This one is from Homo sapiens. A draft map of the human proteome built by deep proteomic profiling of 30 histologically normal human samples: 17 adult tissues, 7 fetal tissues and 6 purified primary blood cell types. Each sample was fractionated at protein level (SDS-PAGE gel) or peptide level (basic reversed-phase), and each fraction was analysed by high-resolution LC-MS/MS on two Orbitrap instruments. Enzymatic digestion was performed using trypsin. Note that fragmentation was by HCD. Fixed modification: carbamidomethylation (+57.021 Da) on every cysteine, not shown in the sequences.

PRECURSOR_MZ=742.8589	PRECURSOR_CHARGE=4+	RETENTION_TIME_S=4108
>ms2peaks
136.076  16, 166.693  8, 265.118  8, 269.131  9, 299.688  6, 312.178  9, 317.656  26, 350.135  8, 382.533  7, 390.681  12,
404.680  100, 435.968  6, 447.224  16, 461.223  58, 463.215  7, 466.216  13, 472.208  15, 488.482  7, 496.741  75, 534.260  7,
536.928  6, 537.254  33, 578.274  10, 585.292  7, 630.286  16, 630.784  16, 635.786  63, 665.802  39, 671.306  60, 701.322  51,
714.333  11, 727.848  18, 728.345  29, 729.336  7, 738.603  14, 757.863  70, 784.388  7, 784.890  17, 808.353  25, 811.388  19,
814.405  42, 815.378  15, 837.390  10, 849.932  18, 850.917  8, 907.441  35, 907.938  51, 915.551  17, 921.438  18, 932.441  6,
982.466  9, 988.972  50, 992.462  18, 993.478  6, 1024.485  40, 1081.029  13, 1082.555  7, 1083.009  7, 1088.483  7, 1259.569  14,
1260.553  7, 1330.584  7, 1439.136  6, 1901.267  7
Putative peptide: [+43.0058]-RGHDAPMIAYDALLAAGNSWTELCHR
Estimated confidence: high, 99%
PTMs: carbamylation on the N-terminus
Chemical formula: C127H194N40O39S2
Monoisotopic mass: 2967.3868 Da
Precursor mass error: +6.6 ppm
Explained intensity: 78%
Bond coverage: 15 of 25
Protein: Inactive ADP-ribosyltransferase ARH2 (ADPRHL1, Q8NDY3)
Taxon: Homo sapiens
Precursor neutral mass: 2967.406 Da
Peak assignments: b7++ (404.680) | b9++ (496.741) | y13++ (757.863) | b11++ (635.786) | b12++ (671.306) | b8++ (461.223) | y12++ (701.322) | y16++ 13C (907.938) | y17++ (988.972) | y14++ (814.405) | y18++ (1024.485) | y11++ (665.802) | y16++ (907.441) | b13++ 13C (728.345) | b7 (808.353) | b15-NH3++ (811.388) | b13++ (727.848) | y15++ (849.932) | b8 (921.438) | y10++ 13C (630.784) | imm(Y) (136.076) | y10++ (630.286) | y3 (472.208) | y6 (815.378) | y10 (1259.569) | parent-NH3++++ (738.603) | y19++ (1081.029) | y5 (714.333) | b10++ (578.274) | y2 (312.178) | int AYD (350.135) | y11 (1330.584) | y4 (585.292) | b14++ (784.388) | b18-NH3++ (932.441)